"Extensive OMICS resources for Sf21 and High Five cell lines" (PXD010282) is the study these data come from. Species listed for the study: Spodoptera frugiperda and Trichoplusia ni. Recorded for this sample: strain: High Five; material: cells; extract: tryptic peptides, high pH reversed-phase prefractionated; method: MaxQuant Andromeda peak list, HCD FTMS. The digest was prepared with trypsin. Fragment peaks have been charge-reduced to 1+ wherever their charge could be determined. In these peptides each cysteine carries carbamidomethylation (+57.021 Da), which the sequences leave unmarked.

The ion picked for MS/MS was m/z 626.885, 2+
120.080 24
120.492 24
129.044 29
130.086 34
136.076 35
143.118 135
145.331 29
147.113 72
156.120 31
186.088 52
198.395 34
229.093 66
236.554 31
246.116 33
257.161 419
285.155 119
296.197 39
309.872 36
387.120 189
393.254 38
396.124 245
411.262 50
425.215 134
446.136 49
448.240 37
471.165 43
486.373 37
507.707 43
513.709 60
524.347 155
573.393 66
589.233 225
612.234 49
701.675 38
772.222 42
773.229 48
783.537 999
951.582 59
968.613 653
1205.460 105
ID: GGGIGQPLSLLLK - fairly high, 85% or another sequence or form - very low, 15%
Formula: C57H101N15O16; Cleavages seen: 5 of 12; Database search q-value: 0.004; Taxon: Trichoplusia ni; Stretches of unproven order: G1-I4, G5-Q6, P7-L8
Labelled peaks: y_1 (147.113), y_4 (486.373), y_5 (573.393), y_7 (783.537), y_9 (968.613), b_4 (285.155), y_1-NH3 (130.086), y_9-NH3 (951.582), a_4 (257.161), int. GQ (186.088), int. PLSL (411.262), int. PLSLL (524.347)